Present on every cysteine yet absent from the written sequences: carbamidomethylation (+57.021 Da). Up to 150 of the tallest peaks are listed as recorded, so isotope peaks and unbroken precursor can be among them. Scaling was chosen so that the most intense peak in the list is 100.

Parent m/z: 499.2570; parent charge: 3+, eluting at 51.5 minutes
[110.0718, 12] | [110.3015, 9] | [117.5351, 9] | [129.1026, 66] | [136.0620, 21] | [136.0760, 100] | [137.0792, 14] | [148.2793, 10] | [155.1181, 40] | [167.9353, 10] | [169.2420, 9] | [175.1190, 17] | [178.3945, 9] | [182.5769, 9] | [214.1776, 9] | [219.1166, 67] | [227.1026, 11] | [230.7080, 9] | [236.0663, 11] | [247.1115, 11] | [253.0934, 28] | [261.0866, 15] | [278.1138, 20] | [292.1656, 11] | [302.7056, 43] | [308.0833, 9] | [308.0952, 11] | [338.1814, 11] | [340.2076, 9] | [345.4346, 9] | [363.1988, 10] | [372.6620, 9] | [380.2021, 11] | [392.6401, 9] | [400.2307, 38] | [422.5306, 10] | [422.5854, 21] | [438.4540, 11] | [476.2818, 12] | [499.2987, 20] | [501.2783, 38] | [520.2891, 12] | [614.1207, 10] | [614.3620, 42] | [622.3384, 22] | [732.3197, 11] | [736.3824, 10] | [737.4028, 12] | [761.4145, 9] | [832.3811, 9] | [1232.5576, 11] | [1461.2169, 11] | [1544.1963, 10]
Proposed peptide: M[Oxidation]VSADAYKITPGAR
Probability correct: 0.90
Theoretical neutral mass: 1494.7501 Da
Explained intensity: 34%
Bonds covered: 5 of 13
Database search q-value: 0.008
Protein: 2',3'-cyclic-nucleotide 3'-phosphodiesterase (CNP, P09543)
Species: Homo sapiens
Fragment annotation: 136.0760: imm Y | 137.0792: imm Y iso1 | 175.1190: y1 | 219.1166: a2 | 247.1115: b2 | 400.2307: y4 | 501.2783: y5 | 614.3620: y6

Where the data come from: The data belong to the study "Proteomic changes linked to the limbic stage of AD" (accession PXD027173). Species sampled: Homo sapiens. Protease for the digest: trypsin. Run on Q Exactive HF, fragmented with HCD.